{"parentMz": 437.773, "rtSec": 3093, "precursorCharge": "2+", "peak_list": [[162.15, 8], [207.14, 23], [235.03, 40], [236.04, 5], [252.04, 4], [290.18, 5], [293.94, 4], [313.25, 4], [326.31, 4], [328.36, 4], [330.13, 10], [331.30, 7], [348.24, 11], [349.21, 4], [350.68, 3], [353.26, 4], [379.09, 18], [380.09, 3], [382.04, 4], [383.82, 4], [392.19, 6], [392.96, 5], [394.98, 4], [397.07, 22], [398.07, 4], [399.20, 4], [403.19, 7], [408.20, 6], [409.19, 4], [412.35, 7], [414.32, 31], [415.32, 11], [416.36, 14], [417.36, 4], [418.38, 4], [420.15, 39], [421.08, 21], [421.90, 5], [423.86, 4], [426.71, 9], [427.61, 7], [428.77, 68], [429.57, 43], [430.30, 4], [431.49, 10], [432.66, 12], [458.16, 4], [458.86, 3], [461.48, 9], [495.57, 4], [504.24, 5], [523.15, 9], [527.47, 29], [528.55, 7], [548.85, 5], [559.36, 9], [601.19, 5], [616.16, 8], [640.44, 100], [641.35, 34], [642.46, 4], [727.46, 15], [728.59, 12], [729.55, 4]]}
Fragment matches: 414.32 (y4) | 527.47 (y5 +L) | 640.44 (y6 +L) | 727.46 (y7 +S) | 235.03 (b2 +FS) | 348.24 (b3 +L) | 461.48 (b4 +L) | 330.13 (b3-H2O) | 207.14 (a2) | 428.77 (prec-H2O++) | 415.32 (y4 isotope) | 528.55 (y5 isotope) | 641.35 (y6 isotope)
Best candidate: FSLLPVAK, 0.98
Formula: C43H71N9O10
Monoisotopic mass: 873.5324 Da
Matched intensity: 49%
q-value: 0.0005
From protein: Phosphoglycerate kinase (pgk, A0ABT5URA6)
Position in protein: 71-78
Observed mass: 873.531 Da
Order taken from the database: P5-K8

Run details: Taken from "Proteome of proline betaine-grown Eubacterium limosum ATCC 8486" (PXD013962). Taxon: Eubacterium limosum. Conditions of this sample: strain: ATCC 8486; material: cells; medium: defined medium with 50 mM proline betaine; treatment: growth substrate proline betaine. The enzyme used for digestion was trypsin. Instrument of acquisition: Orbitrap Fusion. Low-resolution MS/MS; allow 0.5 m/z on fragment masses.